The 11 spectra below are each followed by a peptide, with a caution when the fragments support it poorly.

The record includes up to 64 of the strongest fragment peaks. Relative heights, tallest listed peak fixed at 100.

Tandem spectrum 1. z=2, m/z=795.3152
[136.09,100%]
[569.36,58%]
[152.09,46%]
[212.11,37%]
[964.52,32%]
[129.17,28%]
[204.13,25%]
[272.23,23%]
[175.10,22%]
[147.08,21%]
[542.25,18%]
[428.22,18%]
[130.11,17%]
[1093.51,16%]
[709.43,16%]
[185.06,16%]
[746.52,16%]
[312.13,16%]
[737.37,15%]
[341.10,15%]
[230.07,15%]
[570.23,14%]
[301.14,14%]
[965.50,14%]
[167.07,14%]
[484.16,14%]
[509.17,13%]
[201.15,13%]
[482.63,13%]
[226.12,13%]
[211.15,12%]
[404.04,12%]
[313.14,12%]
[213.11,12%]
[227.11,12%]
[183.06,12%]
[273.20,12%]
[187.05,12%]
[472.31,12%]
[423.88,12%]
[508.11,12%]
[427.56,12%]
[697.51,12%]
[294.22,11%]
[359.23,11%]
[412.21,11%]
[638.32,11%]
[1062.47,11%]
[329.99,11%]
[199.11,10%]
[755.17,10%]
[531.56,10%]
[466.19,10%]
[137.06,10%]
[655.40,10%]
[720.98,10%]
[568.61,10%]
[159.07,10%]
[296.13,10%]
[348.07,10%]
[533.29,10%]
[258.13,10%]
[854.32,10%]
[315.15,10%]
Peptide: unassigned

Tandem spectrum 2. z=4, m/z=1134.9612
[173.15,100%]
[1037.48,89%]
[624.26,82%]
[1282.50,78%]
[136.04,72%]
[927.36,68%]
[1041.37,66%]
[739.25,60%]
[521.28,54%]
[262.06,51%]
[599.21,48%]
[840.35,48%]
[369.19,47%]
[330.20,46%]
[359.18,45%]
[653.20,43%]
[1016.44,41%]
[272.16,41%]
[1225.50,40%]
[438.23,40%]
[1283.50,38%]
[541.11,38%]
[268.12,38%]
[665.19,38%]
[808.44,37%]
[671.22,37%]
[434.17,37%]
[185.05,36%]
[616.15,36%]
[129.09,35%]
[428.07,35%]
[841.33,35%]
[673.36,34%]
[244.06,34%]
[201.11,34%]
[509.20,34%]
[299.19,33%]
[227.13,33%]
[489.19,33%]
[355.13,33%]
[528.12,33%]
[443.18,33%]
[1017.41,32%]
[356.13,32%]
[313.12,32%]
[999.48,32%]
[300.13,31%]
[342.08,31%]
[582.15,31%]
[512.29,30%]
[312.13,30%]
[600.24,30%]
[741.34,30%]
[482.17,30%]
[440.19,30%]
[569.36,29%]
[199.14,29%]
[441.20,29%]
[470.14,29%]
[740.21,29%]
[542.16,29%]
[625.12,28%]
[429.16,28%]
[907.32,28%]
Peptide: not identified

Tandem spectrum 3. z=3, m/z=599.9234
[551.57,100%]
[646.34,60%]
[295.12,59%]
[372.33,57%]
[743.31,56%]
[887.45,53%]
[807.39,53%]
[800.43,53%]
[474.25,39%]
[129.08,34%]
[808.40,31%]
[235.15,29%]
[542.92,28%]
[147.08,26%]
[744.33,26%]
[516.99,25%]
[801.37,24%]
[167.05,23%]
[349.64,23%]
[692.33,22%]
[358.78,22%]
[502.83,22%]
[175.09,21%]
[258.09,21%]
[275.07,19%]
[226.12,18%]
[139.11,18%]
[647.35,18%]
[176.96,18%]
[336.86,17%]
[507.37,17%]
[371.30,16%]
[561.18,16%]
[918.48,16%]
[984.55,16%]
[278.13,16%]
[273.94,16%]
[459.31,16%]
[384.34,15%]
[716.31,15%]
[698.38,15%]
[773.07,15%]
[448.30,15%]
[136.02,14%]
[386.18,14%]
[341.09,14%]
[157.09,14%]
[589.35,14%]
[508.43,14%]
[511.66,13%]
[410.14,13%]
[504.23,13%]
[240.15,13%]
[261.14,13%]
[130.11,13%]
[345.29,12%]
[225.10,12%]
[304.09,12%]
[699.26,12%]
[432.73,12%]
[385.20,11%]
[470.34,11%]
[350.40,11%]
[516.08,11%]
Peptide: HPSHSTS[Phospho]PSGPGDEVAR
Assignment confidence: favoured, 80%
Other candidates: HPSHS[Phospho]TSPSGPGDEVAR (outside chance, 5%); HPSHST[Phospho]SPSGPGDEVAR (outside chance, 5%); HPS[Phospho]HSTSPSGPGDEVAR (outside chance, 5%)
Organism: Mus musculus
Ions assigned under the best match: 157.09 = y1-H2O; 175.09 = y1; 235.15 = b2; 273.94 = b5++; 295.12 = y5++; 345.29 = y3; 358.78 = b7-H3PO4++; 372.33 = y7++; 459.31 = b4; 474.25 = y4; 589.35 = y5; 646.34 = y6; 716.31 = b7-H3PO4; 743.31 = y7; 744.33 = y7 isotope; 800.43 = y8; 801.37 = y8 isotope; 887.45 = y9; 984.55 = y10

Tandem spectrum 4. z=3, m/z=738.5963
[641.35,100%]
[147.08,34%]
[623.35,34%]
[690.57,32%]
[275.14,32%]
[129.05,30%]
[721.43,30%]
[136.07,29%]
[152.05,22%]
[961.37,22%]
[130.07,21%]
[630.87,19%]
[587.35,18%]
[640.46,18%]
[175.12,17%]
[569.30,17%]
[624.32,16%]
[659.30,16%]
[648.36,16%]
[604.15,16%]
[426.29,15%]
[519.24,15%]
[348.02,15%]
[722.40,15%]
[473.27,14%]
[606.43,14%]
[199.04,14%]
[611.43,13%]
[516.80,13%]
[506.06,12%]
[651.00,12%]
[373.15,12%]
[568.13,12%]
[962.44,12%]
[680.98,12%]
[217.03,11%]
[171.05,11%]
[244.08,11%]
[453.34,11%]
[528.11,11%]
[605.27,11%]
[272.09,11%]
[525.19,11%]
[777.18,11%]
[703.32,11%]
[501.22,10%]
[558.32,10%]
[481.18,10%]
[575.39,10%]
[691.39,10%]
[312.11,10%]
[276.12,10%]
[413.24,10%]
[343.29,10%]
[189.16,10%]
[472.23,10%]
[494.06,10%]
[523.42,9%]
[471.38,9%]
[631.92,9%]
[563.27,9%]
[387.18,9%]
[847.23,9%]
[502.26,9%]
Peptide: SSSGSTDSEESTDS[Phospho]EEEDGAK
Assignment confidence: uncertain, 60%
Other candidates: SSSGSTDSEES[Phospho]TDSEEEDGAK (outside chance, 10%); SSSGSTDSEEST[Phospho]DSEEEDGAK (outside chance, 5%)
Ions assigned under the best match: 147.08 = y1; 175.12 = b2; 244.08 = b3-H2O; 275.14 = y3; 373.15 = y4-NH3; 501.22 = y5-H2O; 519.24 = y5; 575.39 = y11-H3PO4++; 648.36 = y6; 777.18 = y7; 961.37 = y9-H3PO4 or b18-H2O++

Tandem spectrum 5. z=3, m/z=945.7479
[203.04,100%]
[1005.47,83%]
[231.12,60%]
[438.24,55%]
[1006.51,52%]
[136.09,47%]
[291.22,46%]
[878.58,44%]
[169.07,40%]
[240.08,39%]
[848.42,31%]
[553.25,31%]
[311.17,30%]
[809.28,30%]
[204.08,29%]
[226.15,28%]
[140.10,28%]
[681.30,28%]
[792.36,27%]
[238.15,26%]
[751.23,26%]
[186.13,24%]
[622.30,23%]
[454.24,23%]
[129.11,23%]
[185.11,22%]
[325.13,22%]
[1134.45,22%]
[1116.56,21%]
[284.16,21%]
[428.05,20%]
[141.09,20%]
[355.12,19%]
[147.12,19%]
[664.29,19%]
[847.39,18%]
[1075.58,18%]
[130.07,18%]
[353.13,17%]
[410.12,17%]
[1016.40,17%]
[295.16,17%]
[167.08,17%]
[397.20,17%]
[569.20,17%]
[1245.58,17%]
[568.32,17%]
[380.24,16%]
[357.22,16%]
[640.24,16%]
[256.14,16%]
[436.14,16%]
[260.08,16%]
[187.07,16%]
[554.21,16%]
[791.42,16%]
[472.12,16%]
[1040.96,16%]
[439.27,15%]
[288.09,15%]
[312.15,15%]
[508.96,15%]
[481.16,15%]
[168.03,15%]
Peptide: unidentified

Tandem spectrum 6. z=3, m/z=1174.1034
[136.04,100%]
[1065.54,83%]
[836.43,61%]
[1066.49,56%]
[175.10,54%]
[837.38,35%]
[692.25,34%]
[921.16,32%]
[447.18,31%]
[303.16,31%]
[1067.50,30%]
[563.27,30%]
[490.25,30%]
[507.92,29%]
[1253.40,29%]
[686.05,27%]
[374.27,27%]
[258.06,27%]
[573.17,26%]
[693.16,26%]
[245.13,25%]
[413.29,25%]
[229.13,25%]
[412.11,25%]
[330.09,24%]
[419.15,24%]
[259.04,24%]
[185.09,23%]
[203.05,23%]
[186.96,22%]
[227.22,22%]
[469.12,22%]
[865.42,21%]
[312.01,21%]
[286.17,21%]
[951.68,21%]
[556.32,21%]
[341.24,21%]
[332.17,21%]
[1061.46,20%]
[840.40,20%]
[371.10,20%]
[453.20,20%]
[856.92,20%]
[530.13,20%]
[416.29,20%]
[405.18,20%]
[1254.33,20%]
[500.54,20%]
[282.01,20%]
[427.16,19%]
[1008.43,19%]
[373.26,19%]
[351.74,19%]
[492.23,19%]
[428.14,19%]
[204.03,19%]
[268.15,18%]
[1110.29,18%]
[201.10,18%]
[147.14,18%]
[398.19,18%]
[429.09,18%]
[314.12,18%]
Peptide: none found

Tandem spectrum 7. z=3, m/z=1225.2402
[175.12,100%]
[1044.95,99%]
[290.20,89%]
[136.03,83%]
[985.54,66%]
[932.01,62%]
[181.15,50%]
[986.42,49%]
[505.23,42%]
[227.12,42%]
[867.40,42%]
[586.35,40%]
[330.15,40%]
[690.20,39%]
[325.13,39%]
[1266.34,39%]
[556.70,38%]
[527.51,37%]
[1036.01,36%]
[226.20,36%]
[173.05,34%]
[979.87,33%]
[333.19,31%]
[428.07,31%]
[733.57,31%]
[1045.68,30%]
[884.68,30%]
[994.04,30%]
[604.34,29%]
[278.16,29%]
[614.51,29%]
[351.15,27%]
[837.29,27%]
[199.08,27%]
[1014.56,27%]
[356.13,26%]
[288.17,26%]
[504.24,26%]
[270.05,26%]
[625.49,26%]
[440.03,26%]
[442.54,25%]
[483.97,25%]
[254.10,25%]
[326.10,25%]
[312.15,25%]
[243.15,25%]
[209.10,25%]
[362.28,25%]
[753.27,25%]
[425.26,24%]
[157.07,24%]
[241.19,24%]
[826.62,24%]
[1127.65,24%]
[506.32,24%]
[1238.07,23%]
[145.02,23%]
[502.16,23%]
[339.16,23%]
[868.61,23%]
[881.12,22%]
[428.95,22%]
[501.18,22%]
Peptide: no confident match

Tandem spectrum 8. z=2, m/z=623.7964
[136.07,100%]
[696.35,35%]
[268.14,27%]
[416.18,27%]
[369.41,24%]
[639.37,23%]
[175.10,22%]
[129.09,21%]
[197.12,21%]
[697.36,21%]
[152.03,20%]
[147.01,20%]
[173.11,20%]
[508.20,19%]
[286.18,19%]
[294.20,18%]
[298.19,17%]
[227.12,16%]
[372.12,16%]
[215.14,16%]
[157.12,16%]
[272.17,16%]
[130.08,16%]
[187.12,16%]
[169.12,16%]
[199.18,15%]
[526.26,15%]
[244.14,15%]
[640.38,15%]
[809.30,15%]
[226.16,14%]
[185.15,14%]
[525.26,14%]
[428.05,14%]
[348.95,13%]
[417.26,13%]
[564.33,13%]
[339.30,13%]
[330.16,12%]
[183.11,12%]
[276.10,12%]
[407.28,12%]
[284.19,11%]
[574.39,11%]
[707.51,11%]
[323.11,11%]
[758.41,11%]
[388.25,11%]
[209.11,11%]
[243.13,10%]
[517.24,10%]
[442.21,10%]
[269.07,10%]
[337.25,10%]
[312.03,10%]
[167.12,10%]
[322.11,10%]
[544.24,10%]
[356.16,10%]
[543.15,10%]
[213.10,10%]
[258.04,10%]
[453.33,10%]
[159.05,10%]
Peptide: EPLLGPGS[Phospho]PGSR
Assignment confidence: favoured, 80%
Other candidates: EPLLGPGSPGS[Phospho]R (outside chance, 20%)
Organism: Mus musculus
Ions assigned under the best match: 157.12 = y1-H2O; 175.10 = y1; 199.18 = a2; 209.11 = b2-H2O; 227.12 = b2; 322.11 = b3-H2O; 416.18 = y4; 453.33 = b4; 639.37 = y7-H3PO4; 696.35 = y8-H3PO4; 697.36 = y8-H3PO4 isotope; 809.30 = y9-H3PO4

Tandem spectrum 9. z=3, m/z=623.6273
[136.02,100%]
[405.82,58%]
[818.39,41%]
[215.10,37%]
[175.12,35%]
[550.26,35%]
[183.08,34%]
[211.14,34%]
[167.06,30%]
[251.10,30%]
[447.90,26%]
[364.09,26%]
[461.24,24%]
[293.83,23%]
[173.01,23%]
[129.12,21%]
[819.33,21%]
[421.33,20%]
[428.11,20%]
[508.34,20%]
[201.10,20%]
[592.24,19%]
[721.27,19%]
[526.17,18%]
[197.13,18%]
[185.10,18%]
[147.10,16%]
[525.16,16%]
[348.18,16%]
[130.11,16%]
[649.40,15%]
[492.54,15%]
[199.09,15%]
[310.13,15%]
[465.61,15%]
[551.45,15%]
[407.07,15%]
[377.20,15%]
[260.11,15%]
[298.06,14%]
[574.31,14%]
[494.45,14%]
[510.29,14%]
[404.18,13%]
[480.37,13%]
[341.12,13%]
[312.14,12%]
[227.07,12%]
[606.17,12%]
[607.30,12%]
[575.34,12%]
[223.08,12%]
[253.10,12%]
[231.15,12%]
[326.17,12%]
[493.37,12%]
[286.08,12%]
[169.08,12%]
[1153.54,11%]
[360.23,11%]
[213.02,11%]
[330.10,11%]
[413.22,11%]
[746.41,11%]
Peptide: AEPLVTETDS[Phospho]PVEVFR
Assignment confidence: probable, 90%
Other candidates: AEPLVT[Phospho]ETDSPVEVFR (outside chance, 5%)
Modified residues: phosphorylation on S10
Theoretical neutral mass: 1867.8605 Da
Bonds covered: 8 of 15
Organism: Mus musculus
Ions assigned under the best match: 173.01 = a2; 175.12 = y1; 183.08 = b2-H2O; 201.10 = b2; 211.14 = y3++; 298.06 = b3; 404.18 = y3-NH3; 421.33 = y3 or b8++; 510.29 = b5; 550.26 = y4; 551.45 = y4 isotope; 649.40 = y5; 746.41 = y6

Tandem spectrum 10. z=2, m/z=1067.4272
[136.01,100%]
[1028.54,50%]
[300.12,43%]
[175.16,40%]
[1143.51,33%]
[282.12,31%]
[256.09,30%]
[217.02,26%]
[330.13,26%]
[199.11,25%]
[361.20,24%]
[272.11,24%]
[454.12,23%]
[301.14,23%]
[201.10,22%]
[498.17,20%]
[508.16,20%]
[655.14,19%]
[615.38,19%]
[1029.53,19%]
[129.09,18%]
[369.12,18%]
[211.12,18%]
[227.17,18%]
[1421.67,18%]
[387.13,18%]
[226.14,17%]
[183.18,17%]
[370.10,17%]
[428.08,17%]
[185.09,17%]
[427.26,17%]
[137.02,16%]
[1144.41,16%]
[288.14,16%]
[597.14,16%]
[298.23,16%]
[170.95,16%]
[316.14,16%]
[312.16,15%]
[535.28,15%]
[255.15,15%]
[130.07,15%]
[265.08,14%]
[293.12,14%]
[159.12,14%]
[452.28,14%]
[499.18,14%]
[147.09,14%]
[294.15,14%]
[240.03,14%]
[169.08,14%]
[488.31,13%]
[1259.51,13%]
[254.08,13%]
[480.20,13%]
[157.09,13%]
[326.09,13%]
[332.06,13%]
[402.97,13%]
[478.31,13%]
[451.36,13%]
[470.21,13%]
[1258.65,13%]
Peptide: S[Phospho]TESEVYDDGTNTFFWR
Assignment confidence: uncertain, 50%
Other candidates: STES[Phospho]EVYDDGTNTFFWR (outside chance, 25%); ST[Phospho]ESEVYDDGTNTFFWR (outside chance, 25%)
Organism: Mus musculus
Ions assigned under the best match: 136.01 = imm(Y); 157.09 = y1-H2O; 159.12 = imm(W); 175.16 = y1; 300.12 = b3-H3PO4; 361.20 = y2; 387.13 = b4-H3PO4; 508.16 = y3; 615.38 = b6-H3PO4; 1028.54 = y8; 1029.53 = y8 isotope; 1143.51 = y9; 1144.41 = y9 isotope; 1258.65 = y10; 1421.67 = y11

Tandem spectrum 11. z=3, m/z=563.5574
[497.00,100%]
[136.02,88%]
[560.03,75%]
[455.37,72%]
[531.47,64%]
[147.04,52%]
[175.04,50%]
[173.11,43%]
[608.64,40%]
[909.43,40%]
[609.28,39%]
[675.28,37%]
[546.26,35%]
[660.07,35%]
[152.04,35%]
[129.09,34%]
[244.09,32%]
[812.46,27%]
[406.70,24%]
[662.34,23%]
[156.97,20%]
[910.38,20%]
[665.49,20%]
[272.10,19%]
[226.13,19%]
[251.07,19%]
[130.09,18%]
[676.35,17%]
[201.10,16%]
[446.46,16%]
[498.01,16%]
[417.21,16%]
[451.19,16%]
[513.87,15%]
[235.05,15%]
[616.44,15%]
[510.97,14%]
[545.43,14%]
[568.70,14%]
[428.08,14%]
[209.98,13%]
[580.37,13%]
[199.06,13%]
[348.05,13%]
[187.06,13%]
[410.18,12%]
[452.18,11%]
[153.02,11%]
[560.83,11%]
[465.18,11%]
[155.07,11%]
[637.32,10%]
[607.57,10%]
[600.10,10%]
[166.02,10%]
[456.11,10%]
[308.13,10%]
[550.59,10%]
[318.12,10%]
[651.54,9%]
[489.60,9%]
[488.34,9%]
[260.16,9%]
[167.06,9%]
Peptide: SSSLGS[Phospho]T[Phospho]PHEELER
Assignment confidence: favoured, 65%
Other candidates: SS[Phospho]SLGST[Phospho]PHEELER (outside chance, 15%); S[Phospho]SSLGST[Phospho]PHEELER (outside chance, 10%)
Organism: Mus musculus
Ions assigned under the best match: 147.04 = a2; 175.04 = y1 or b2; 244.09 = b3-H2O; 406.70 = y6++; 417.21 = y3; 455.37 = y7++; 546.26 = y4; 580.37 = y9-H3PO4++; 665.49 = y11-H3PO4++; 675.28 = y5; 676.35 = y5 isotope; 812.46 = y6; 909.43 = y7; 910.38 = y7 isotope

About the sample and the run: The sample was prepared from Mus musculus. Source instrument: Orbitrap Fusion Lumos. Expect fragment mass errors of up to 0.5 m/z.